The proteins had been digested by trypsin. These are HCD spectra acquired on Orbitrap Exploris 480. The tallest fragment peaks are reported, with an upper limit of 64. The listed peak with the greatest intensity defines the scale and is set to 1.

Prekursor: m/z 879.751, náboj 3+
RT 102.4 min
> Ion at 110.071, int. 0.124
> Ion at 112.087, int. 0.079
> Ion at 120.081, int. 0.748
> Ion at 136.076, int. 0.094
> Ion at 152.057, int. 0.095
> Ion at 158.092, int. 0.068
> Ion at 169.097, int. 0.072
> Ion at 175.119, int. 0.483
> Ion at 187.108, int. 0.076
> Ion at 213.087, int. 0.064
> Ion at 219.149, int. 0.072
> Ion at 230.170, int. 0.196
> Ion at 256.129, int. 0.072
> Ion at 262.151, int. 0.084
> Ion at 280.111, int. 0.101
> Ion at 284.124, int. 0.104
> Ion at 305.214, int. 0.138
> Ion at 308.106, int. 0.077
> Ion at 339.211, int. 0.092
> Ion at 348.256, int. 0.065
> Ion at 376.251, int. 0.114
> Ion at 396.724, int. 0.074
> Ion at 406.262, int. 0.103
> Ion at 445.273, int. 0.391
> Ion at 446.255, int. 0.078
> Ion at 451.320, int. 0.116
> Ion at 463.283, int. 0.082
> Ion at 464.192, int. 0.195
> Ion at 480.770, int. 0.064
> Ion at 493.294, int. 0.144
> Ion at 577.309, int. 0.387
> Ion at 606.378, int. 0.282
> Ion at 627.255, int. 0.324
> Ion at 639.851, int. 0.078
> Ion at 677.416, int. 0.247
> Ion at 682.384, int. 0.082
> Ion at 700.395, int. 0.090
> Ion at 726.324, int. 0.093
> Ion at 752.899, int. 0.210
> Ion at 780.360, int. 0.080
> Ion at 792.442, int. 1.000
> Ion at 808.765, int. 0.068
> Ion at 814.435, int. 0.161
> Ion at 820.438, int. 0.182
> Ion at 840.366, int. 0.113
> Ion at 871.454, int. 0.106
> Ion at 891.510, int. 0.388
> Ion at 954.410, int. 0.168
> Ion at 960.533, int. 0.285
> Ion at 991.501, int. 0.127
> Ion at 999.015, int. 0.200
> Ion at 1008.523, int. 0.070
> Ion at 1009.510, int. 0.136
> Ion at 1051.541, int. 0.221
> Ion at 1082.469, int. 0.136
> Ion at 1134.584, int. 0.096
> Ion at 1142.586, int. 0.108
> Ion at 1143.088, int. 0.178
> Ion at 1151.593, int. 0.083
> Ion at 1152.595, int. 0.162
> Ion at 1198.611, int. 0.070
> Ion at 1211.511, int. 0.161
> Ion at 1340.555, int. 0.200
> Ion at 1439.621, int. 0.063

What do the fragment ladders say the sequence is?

In neutral form, the 3+ precursor at m/z 879.751 has a mass of 2636.231 Da.

In the y series, reading runs from the C-terminus and begins at water plus a proton (19.018):
y1 175.119: +156.101 = R
y3 464.192: +289.073 = a gap (could be C(+57.02) + E, in either order)
y4 627.255: +163.063 = Y
y5 726.324: +99.069 = V
y6 840.366: +114.042 = N
y7 954.410: +114.044 = N
y8 1082.469: +128.059 = Q
y9 1211.511: +129.042 = E
y10 1340.555: +129.044 = E
y11 1439.621: +99.066 = V
From the last y ion up to MH+: 1197.62 = residues left unassigned

Beginning at a proton (1.007), read the b ions from the N-terminus:
b1 406.262: +405.255 = T with the terminal +304.21
b2 493.294: +87.032 = S
b3 606.378: +113.084 = L/I
b4 677.416: +71.038 = A
b5 792.442: +115.026 = D
b6 891.510: +99.068 = V
b7 1051.541: +160.031 = C(+57.02)
b8 1198.611: +147.070 = F

Combined: (+304.21)-TSLADVC(+57.02)FVEEQNNVY[289.073]R. These steps give only the mass of each gap. L = Leu or Ile.

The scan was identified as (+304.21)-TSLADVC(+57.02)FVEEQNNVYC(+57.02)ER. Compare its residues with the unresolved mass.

289.073: C(+57.02)E, 289.073 by calculation
Peptide mass: 2636.217 Da (calculated).

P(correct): 90%
Fragment matches: 112.087 imm. R-NH3, 120.081 imm. F, 136.076 imm. Y, 158.092 y1-NH3, 175.119 y1, 280.111 internal-C(+57.02)F-CO, 305.214 intact tag, 308.106 internal-C(+57.02)F, 406.262 b1, 464.192 y3, 493.294 b2, 606.378 b3, 627.255 y4, 677.416 b4, 726.324 y5, 792.442 b5, 840.366 y6, 891.510 b6, 954.410 y7, 1051.541 b7, 1082.469 y8, 1198.611 b8, 1211.511 y9, 1340.555 y10, 1439.621 y11